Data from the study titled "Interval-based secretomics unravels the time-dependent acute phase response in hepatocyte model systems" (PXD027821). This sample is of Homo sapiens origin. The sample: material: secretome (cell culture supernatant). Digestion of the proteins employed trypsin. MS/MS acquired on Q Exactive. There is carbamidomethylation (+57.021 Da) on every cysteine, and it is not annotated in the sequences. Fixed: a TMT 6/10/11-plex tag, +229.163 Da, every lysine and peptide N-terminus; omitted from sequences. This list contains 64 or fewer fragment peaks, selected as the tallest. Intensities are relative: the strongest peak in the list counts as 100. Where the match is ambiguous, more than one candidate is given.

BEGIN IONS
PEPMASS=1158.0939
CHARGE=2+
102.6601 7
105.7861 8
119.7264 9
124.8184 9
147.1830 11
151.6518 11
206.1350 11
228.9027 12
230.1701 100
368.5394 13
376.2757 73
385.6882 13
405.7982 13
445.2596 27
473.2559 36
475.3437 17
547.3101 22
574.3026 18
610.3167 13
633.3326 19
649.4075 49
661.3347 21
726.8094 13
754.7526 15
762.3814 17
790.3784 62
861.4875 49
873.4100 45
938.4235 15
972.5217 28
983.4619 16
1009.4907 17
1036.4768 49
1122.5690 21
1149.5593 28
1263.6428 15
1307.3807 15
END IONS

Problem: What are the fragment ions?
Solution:
y1 376.2757
y2 475.3437
y4 649.4075
y6 861.4875
b3 473.2559
b4 574.3026
b5 661.3347
b6 790.3784
y7-NH3 972.5217
b7-CH4SO 873.4100
b8-CH4SO 1036.4768
b9-CH4SO 1149.5593
a3 445.2596
a6 762.3814
cleaved tag 230.1701

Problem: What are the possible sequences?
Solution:
#1 GGETSEM(+15.99)YLIQPDSSVK (confidence 99%)

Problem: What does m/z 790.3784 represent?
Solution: The annotation at m/z 790.3784 is b6, which stands for the first 6 residues (GGETSE), charge 1+.

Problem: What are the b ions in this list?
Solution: b3, b4, b5 and b6.